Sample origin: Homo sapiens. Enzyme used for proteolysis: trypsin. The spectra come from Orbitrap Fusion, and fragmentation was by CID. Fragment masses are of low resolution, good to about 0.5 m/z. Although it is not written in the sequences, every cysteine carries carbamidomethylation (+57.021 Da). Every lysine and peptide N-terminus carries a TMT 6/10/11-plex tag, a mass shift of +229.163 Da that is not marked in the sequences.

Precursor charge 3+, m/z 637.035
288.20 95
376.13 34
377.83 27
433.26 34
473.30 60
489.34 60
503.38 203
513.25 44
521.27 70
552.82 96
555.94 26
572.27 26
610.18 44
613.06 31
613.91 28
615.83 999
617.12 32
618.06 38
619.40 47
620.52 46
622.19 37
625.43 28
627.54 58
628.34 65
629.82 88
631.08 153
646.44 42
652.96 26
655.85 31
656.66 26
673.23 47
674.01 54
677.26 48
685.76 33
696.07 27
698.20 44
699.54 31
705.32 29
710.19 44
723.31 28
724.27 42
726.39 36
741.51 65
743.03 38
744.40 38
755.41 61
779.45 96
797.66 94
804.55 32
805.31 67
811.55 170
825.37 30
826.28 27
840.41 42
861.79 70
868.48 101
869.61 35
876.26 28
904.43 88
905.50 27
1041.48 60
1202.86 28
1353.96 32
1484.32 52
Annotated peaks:
503.38  b7++
811.55  b12++
631.08  parent-H2O+++
868.48  b6+
552.82  b8++
288.20  y2+
904.43  y7+
521.27  y8++
805.31  y6+
1041.48  y8+
677.26  y5+
513.25  b3+
869.61  b6+ isotope
905.50  y7+ isotope
ID: GILNQLHVQLM(+15.99)ELR
Confidence: almost certain
Modified residues: oxidation on M11 | Source protein: Extracellular sulfatase Sulf-1 (SULF1, Q8IWU6) | Protein positions: 820-833 | Organism: Homo sapiens | Neutral mass: 1908.083 Da